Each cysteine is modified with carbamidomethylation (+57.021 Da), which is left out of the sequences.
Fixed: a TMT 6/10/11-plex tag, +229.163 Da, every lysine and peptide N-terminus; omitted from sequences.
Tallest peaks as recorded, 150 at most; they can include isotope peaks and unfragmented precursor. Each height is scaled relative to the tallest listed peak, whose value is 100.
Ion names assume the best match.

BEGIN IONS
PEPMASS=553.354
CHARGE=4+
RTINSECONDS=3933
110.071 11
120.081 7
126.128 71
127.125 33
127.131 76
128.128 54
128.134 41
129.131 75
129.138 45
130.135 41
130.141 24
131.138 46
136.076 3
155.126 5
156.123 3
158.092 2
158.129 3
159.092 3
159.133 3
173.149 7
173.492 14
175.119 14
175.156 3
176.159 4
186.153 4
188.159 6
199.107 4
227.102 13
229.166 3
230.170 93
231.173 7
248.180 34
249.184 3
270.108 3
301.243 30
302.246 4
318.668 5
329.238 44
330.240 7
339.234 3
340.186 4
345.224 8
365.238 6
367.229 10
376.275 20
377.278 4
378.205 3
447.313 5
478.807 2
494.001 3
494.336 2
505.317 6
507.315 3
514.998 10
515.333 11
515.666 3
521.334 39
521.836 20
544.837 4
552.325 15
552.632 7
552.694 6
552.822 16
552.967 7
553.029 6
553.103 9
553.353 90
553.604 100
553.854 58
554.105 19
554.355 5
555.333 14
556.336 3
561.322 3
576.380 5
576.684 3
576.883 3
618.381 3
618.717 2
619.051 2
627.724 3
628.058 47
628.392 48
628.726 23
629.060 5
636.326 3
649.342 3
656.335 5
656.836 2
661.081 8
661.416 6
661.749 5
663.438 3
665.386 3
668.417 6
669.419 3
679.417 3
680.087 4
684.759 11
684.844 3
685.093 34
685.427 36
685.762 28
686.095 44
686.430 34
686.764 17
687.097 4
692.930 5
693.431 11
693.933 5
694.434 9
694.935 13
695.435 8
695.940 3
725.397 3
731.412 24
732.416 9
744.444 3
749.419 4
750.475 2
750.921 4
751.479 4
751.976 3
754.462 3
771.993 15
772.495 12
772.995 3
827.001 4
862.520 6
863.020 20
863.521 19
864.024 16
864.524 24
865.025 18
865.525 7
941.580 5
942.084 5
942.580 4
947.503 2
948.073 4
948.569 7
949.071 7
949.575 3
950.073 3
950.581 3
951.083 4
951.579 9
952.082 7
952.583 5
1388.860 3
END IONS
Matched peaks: 126.128 = reporter ion, 127.125 = reporter ion, 127.131 = reporter ion, 128.128 = reporter ion, 128.134 = reporter ion, 129.131 = reporter ion, 129.138 = reporter ion, 130.135 = reporter ion, 130.141 = reporter ion, 131.138 = reporter ion, 230.170 = tag ion, 231.173 = tag ion iso1, 301.243 = a1+, 302.246 = a1+ iso1, 329.238 = b1+, 330.240 = b1+ iso1, 340.186 = internal-PEI, 376.275 = y1+, 377.278 = y1+ iso1, 494.001 = b7+++, 494.336 = b7+++ iso1, 505.317 = y2+, 514.998 = y7+++, 515.333 = y7+++ iso1, 515.666 = y7+++ iso2, 544.837 = y5++, 553.353 = precursor++++, 553.604 = precursor++++ iso1, 553.854 = precursor++++ iso2, 554.105 = precursor++++ iso3, 555.333 = b3+, 556.336 = b3+ iso1, 628.058 = y10+++, 628.392 = y10+++ iso1, 628.726 = y10+++ iso2, 629.060 = y10+++ iso3, 668.417 = b4+, 669.419 = b4+ iso1, 731.412 = y4+, 732.416 = y4+ iso1, 771.993 = y7++, 772.495 = y7++ iso1, 772.995 = y7++ iso2, 941.580 = y10++, 942.084 = y10++ iso1, 942.580 = y10++ iso2
Rank 1: VPEIPKKPEEK
Match confidence: 99%
PTMs: only the fixed ones
Molecular formula: C91[13C]16H180N18[15N]4O26
Calculated monoisotopic mass: 2209.3857 Da
Share of listed intensity explained: 59%
Cleavages seen: 7 of 10
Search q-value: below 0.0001
From protein: Titin (A0A480SN35)
Residues whose order the peaks leave open: P2-E3, P5-K6, P8-E9

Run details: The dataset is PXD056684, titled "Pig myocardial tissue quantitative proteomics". Species sampled: Sus scrofa domesticus. The sample: strain: Large White; material: myocardial tissue. Enzyme used for proteolysis: trypsin. Acquisition details: instrument Orbitrap Fusion, fragmentation HCD.